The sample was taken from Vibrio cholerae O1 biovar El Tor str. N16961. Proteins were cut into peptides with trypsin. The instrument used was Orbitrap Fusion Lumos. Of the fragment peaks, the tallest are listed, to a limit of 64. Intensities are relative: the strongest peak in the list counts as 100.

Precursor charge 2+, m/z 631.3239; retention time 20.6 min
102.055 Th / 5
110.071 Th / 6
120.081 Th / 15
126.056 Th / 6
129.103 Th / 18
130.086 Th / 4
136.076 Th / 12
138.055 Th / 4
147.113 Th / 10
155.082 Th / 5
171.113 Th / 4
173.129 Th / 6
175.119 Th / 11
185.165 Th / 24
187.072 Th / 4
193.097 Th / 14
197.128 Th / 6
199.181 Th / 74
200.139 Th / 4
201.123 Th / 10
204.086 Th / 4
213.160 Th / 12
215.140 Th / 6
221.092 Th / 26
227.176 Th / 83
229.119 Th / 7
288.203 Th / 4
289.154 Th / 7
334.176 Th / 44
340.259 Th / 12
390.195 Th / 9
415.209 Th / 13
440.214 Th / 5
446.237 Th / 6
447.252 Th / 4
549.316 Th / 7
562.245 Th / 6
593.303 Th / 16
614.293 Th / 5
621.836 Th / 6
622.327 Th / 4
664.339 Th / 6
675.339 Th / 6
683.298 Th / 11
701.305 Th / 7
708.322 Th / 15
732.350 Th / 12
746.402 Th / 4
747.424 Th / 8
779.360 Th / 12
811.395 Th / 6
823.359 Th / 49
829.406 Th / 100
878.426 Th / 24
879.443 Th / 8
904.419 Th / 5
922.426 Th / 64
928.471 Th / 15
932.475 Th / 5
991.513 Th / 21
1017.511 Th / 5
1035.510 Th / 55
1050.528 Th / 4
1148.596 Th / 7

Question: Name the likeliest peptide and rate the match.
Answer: {"GYIVPGLGDAGDK": 0.99}

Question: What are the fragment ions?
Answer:
129.103: y1-H2O
130.086: y1-NH3
136.076: imm(Y)
147.113: y1
193.097: a2
221.092: b2
334.176: b3
390.195: y4
415.209: y9(2+)
440.214: internal PGLGD
562.245: y6
622.327: precursor-H2O(2+)
675.339: y7
732.350: y8
811.395: y9-H2O
829.406: y9
928.471: y10

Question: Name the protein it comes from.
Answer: Uracil phosphoribosyltransferase (upp, Q9KPY7), residues 191 to 203.

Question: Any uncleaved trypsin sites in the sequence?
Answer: Zero missed sites.

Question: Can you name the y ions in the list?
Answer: y1, y4, y6, y7, y8, y9 and y10.

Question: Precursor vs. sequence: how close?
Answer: With a calculated m/z of 631.3248, the error comes to -1.4 ppm.